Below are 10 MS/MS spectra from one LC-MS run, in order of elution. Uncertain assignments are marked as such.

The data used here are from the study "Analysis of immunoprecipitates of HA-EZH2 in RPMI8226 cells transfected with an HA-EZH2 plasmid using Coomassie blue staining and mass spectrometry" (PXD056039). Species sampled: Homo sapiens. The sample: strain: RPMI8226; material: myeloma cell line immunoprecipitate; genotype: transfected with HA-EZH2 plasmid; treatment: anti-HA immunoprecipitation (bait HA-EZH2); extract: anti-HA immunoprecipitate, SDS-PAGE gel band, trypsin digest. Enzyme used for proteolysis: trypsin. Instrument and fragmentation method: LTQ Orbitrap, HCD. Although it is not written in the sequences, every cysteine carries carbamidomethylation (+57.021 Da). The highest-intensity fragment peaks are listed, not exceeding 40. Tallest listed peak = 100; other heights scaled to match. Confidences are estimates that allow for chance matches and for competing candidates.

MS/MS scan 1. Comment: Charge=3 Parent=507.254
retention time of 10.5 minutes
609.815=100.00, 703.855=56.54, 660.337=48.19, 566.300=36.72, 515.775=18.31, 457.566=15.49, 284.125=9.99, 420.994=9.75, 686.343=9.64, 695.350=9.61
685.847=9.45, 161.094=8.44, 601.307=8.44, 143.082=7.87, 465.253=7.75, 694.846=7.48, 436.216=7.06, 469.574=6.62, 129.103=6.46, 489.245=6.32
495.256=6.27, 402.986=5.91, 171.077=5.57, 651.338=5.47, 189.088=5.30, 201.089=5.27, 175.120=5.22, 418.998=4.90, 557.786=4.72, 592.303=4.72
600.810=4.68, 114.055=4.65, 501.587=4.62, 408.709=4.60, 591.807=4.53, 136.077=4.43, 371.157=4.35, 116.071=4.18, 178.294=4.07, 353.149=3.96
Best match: (+42.01)-ASTSTTIRSHSSSR (confidence 0.99)
Residues whose order the peaks leave open: R8-H10
Marked peaks: 114.055: b1, 161.094: int. ST-CO, 171.077: int. ST-H2O, 175.120: y1, 189.088: int. ST, 201.089: b2, 284.125: b3-H2O, 371.157: b4-H2O, 408.709: y7++, 436.216: y4, 465.253: y8++, 469.574: y13+++, 501.587: precursor-NH3+++, 515.775: y9++, 557.786: y10-NH3++, 566.300: y10++, 600.810: y11-H2O++, 601.307: y11-NH3++, 609.815: y11++, 651.338: y12-H2O++, 660.337: y12++, 686.343: b7-H2O, 694.846: y13-H2O++, 695.350: y13-NH3++, 703.855: y13++

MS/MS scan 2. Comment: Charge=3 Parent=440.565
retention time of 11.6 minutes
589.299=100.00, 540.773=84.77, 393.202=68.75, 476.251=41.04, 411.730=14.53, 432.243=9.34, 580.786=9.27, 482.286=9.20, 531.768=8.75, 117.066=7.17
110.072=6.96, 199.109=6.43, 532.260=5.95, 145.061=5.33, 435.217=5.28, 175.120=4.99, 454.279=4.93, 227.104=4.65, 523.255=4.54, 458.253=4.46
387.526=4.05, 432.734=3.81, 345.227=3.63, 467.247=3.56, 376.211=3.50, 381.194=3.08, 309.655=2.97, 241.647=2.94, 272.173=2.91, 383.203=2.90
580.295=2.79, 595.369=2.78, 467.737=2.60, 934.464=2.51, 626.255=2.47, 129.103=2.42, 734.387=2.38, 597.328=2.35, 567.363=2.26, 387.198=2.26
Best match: TAHDSNVLHVAR (confidence 0.90)
Organism: Homo sapiens | Residues whose order the peaks leave open: T1-A2, H3-N6, V10-A11
Marked peaks: 110.072: imm H, 175.120: y1, 241.647: y4++, 345.227: y3, 383.203: y10+++, 482.286: y4, 595.369: y5, 626.255: b6

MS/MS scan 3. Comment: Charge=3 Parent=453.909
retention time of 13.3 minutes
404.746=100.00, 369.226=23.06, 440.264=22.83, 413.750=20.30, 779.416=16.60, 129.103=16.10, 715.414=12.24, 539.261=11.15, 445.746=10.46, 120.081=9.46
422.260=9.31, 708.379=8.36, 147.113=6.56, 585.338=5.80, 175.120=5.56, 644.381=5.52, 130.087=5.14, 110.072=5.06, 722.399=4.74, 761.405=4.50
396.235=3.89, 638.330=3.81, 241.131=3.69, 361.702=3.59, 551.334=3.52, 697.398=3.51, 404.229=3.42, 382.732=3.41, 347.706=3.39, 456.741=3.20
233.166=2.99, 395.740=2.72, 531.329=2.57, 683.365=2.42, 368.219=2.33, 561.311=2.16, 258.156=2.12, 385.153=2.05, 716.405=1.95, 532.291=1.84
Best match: TIRVDHVSNYR (confidence 0.90)
Organism: Homo sapiens | Residues whose order the peaks leave open: T1-D5, S8-Y10
Marked peaks: 110.072: imm H, 175.120: y1, 361.702: b6++, 445.746: b8-H2O++, 539.261: y4, 585.338: b5, 638.330: y5, 722.399: b6
Likely co-fragmented peptide: KAFM(+15.99)GPLK, charge 2, m/z 454.26; its peaks: 147.113: y1, 561.311: y5, 708.379: y6, 761.405: b7, 779.416: y7

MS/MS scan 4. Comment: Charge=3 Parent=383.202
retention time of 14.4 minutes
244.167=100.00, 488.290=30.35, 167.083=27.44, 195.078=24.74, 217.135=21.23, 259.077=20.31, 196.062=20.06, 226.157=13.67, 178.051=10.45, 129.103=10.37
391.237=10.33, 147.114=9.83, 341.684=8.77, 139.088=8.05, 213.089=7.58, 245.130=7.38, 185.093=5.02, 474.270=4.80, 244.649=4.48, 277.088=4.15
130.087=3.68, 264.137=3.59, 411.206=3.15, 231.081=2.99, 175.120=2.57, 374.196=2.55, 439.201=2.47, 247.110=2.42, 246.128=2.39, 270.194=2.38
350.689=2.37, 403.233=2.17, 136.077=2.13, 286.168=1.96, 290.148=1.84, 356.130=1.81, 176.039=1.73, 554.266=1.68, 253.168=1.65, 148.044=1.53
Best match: ALKDLYCHK (confidence 0.55)
Marked peaks: 129.103: y1-H2O, 130.087: y1-NH3, 136.077: imm Y, 147.114: y1

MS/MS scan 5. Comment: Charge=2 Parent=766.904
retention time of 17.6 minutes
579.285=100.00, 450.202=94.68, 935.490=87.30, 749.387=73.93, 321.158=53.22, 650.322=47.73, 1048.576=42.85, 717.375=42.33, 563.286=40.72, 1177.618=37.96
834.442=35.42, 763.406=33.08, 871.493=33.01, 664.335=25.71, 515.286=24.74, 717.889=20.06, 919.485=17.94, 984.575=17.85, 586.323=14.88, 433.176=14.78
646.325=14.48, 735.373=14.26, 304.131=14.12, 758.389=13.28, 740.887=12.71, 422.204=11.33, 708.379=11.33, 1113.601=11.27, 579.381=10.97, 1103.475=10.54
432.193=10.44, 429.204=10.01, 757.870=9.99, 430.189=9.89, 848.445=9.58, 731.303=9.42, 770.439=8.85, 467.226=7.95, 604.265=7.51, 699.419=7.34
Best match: KIGEAEAAVIEAM(+15.99)GK (confidence 0.90)
Organism: Homo sapiens | Residues whose order the peaks leave open: K1-I2, G3-A7, I10-E11, A12-K15
Marked peaks: 422.204: y4, 646.325: y13++, 664.335: y6, 758.389: precursor-NH3++, 763.406: y7, 770.439: y8-CH4SO, 834.442: y8

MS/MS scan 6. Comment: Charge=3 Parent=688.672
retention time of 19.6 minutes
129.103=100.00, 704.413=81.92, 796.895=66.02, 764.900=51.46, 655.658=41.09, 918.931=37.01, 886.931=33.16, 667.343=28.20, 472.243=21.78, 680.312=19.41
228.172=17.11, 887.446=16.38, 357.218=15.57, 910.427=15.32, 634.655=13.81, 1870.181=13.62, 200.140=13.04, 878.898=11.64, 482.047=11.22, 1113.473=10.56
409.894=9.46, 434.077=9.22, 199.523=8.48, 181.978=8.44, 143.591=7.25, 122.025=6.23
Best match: VKEDPDQGESM(+15.99)KPLTFAR (confidence 0.60)
Marked peaks: 228.172: b2, 357.218: b3, 472.243: b4, 655.658: y17+++, 667.343: precursor-CH4SO+++, 704.413: y6, 764.900: y14-CH4SO++, 796.895: y14++, 886.931: y16-CH4SO++, 918.931: y16++

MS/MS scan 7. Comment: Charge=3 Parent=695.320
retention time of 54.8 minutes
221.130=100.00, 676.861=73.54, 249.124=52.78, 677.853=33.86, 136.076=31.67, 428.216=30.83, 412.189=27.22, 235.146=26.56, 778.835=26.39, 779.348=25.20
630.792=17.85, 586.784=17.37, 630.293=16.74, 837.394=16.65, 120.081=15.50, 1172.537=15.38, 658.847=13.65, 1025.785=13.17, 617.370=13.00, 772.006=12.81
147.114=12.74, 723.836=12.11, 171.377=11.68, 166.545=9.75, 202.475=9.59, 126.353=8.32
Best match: TFYVQADSPEEM(+15.99)HSWIK (confidence 0.90)
Organism: Homo sapiens | Residues whose order the peaks leave open: T1-F2, V4-D7, P9-I16
Marked peaks: 120.081: imm F, 136.076: imm Y, 147.114: y1, 221.130: a2, 249.124: b2, 412.189: b3, 630.293: y10++, 630.792: y10++ 13C, 778.835: y13-NH3++, 1172.537: y9

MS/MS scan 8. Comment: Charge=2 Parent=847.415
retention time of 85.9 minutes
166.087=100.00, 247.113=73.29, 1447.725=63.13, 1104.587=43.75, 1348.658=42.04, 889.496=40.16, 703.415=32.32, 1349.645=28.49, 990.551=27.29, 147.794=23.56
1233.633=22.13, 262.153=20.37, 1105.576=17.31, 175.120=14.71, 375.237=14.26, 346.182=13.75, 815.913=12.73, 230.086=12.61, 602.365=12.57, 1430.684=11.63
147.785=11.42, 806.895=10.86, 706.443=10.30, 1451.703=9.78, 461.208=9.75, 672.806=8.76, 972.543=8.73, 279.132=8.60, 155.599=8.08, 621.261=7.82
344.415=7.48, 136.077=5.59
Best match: VM(+15.99)VDENTWTNLLSR (confidence 0.99)
Organism: Homo sapiens | Residues whose order the peaks leave open: V1-M2, N10-L11
Marked peaks: 175.120: y1, 247.113: b2, 262.153: y2, 346.182: b3, 375.237: y3, 461.208: b4, 602.365: y5, 703.415: y6, 889.496: y7, 990.551: y8, 1104.587: y9, 1233.633: y10, 1348.658: y11, 1447.725: y12

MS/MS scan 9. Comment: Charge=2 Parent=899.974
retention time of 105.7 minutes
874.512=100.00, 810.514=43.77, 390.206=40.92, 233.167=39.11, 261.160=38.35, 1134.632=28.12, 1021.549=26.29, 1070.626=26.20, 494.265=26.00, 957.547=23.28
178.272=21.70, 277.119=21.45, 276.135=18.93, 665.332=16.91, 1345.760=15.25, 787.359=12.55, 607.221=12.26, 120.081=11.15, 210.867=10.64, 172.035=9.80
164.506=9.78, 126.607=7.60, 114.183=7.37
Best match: IFEFQLM(+15.99)PALVSM(+15.99)LK (confidence 0.90)
Organism: Homo sapiens | Residues whose order the peaks leave open: I1-F2, F4-Q5, P8-V11, S12-K15
Marked peaks: 120.081: imm F, 233.167: a2, 261.160: b2, 276.135: int. FQ, 277.119: int. FE, 390.206: b3, 494.265: y4, 665.332: b5, 810.514: y8-CH4SO, 874.512: y8, 957.547: y9-CH4SO, 1021.549: y9, 1070.626: y10-CH4SO, 1134.632: y10, 1345.760: y12-CH4SO

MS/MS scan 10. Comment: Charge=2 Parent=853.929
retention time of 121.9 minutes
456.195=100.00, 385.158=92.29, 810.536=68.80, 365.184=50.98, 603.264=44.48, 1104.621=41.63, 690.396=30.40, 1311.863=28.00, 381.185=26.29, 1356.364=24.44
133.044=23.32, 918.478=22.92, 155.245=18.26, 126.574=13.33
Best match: (-17.03)-QICAFSDVLPVLSM(+15.99)K (confidence 0.90)
Organism: Homo sapiens | Residues whose order the peaks leave open: Q1-C3, S6-L9, P10-L12, S13-K15
Marked peaks: 133.044: imm C(cam), 381.185: y3, 385.158: b3, 456.195: b4, 603.264: b5, 690.396: y6